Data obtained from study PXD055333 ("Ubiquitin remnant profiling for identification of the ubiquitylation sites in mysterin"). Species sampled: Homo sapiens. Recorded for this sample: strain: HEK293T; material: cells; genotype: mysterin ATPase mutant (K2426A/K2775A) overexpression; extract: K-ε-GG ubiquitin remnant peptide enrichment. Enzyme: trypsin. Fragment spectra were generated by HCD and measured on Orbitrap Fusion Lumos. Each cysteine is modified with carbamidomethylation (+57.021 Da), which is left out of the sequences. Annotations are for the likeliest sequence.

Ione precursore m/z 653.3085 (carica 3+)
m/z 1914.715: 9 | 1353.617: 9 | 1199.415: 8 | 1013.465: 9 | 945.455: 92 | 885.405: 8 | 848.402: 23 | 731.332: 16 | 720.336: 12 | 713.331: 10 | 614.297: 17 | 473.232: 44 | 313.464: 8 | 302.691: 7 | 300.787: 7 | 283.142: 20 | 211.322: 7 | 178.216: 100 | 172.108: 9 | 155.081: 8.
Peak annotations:
mz,ion
155.081,int PG
283.142,int PGQ
473.232,y9++
614.297,y12++
720.336,y6
731.332,b6
848.402,y8
885.405,b8
945.455,y9
1013.465,b9
Likeliest peptide: DSK[GG]SQAPGQPGASQWGSR - highly likely, 90%
Modified residues: a diglycine remnant of ubiquitin on K3; Chemical formula: C80H124N28O30; Calculated monoisotopic mass: 1956.9038 Da; Mass error: -0.1 ppm; Backbone bonds with an ion: 5 of 17; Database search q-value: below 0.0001; Protein: DAZ-associated protein 1 (DAZAP1, Q96EP5); Protein's organism: Homo sapiens; Measured neutral mass: 1956.904 Da; Residues the ladder does not order: D1-A6, P7-G8, G11-A12, S13-R18